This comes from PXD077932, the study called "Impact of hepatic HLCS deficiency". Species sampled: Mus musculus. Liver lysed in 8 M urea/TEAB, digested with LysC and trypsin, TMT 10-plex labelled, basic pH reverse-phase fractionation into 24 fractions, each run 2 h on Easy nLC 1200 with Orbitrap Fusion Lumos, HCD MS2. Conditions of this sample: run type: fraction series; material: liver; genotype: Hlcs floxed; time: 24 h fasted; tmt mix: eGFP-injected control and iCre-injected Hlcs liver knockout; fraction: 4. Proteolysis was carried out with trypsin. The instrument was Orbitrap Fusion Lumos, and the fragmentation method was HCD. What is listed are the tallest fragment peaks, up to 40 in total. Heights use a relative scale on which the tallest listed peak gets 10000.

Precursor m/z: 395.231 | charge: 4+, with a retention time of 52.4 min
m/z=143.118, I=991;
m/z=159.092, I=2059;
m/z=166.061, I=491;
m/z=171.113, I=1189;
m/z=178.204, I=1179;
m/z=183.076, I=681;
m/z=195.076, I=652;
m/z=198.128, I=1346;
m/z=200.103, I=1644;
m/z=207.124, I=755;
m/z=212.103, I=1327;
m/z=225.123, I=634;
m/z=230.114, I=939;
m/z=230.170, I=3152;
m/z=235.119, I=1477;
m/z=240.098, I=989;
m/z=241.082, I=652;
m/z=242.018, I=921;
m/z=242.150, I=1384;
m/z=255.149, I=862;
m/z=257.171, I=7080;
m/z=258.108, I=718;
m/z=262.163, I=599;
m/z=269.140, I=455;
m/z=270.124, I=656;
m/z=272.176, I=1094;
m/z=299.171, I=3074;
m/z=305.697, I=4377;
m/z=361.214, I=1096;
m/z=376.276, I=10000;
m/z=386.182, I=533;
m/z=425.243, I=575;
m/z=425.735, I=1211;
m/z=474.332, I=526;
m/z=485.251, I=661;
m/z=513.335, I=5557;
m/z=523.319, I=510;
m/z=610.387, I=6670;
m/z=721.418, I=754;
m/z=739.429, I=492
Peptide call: VAQWLIQEPHK(+229.16) (almost certain)
Formula: C71[13C]4H117N18[15N]O18
Monoisotopic mass: 1576.8929 Da
Matched intensity: 82%
Bond coverage: 7 of 10
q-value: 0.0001
Source protein: Adenosine kinase (Adk, P55264)
Measured neutral mass: 1576.895 Da
Residues the ladder does not order: V1-A2, L5-Q7
Ion assignments: y1 376.276; y2 513.335; y2++ 257.171; y3 610.387; y3++ 305.697; y4 739.429; b2 171.113; b3 299.171; b4 485.251; y4-H2O 721.418; y4-H2O++ 361.214; y5-H2O++ 425.243; y5-NH3++ 425.735; a2 143.118; int. AQ 200.103; int. PH-CO 207.124; int. QE-CO 230.114; int. PH 235.119; int. QE-H2O 240.098; int. IQ 242.150; int. QE 258.108; int. AQW 386.182; imm W 159.092; tag ion 230.170